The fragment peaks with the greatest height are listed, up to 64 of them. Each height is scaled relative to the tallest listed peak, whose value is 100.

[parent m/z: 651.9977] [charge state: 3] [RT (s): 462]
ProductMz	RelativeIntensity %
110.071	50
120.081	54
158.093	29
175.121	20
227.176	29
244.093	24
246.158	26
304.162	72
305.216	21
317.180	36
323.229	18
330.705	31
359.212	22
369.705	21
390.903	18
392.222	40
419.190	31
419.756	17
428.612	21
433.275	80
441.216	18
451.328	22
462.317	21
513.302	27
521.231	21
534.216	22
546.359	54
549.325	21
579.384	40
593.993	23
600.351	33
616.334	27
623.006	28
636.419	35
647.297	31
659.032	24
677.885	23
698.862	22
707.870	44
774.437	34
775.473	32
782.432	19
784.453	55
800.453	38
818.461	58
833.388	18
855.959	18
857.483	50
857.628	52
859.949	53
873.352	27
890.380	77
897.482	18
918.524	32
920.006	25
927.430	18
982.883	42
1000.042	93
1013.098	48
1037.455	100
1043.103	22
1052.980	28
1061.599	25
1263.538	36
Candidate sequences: {"[+304.2071]-QINGTVFNEIDDER": "almost certain, 99%"}
Modified residues: a TMTpro tag on the N-terminus
Molecular formula: C77[13C]7H133N21[15N]2O30
Error: -2.6 ppm
Explained intensity: 30%
Bond coverage: 9 of 13
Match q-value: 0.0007
Organism: Homo sapiens
Specificity: one end was not made by the enzyme
Order not fixed by the main ion series: N3-V6, N8-E9
Peak identities: 120.081 Imm-F; 158.093 y1-NH3; 175.121 y1; 304.162 y2; 305.216 whole tag; 419.190 y3; 433.275 b1; 534.216 y4; 546.359 b2; 647.297 y5; 800.453 b5-H2O; 873.352 y7-NH3; 890.380 y7; 1037.455 y8

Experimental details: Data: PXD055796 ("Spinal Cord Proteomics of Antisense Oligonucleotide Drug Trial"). Species of origin: Homo sapiens. Experimental condition: run type: fraction series; material: spinal cord tissue; extract: high-pH reversed-phase peptide fraction; fraction: 49. Digest: trypsin. Instrument used: Orbitrap Astral. Fragmentation used: HCD.